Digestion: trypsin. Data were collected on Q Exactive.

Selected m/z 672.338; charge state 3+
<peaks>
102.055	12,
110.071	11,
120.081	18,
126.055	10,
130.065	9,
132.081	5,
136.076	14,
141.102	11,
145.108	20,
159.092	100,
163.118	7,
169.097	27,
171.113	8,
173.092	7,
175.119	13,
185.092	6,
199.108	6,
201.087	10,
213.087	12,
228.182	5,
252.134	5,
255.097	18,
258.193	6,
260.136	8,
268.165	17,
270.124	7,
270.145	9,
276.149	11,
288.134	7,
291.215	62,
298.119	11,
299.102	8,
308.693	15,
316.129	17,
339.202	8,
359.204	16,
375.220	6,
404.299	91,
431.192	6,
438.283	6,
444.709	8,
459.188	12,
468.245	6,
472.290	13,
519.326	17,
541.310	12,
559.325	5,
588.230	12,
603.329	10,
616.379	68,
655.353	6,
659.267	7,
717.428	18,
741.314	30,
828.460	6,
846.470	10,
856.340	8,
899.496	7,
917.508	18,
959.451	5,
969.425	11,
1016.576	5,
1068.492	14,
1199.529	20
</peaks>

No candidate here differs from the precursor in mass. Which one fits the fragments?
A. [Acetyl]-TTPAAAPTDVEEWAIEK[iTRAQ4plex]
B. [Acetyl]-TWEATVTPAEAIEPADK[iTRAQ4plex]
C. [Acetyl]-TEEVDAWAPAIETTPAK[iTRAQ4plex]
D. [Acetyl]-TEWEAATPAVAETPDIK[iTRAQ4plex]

The answer is [Acetyl]-TEWEAATPAVAETPDIK[iTRAQ4plex], option D. Series b and y, matched ions: 1 for A, 2 for B, 1 for C and 12 for D.

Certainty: confident
Fragment assignments:
| m/z | ion |
|---|---|
| 102.055 | imm E |
| 141.102 | internal-PA-CO |
| 145.108 | intact tag |
| 159.092 | imm W |
| 169.097 | internal-PA |
| 171.113 | internal-AV |
| 173.092 | internal-AT |
| 185.092 | internal-PD-CO |
| 199.108 | internal-TP |
| 201.087 | internal-EA |
| 213.087 | internal-PD |
| 252.134 | internal-ATP-H2O |
| 255.097 | b2-H2O |
| 268.165 | internal-PAV |
| 270.145 | internal-ATP |
| 288.134 | internal-EW-CO |
| 291.215 | y1 |
| 298.119 | internal-EW-H2O |
| 308.693 | y4²⁺ |
| 316.129 | internal-EW |
| 339.202 | internal-PAVA |
| 404.299 | y2 |
| 431.192 | a3 |
| 459.188 | b3 |
| 468.245 | internal-PAVAE |
| 519.326 | y3 |
| 588.230 | b4 |
| 616.379 | y4 |
| 659.267 | b5 |
| 717.428 | y5 |
| 828.460 | y6-H2O |
| 846.470 | y6 |
| 899.496 | y7-H2O |
| 917.508 | y7 |
| 1016.576 | y8 |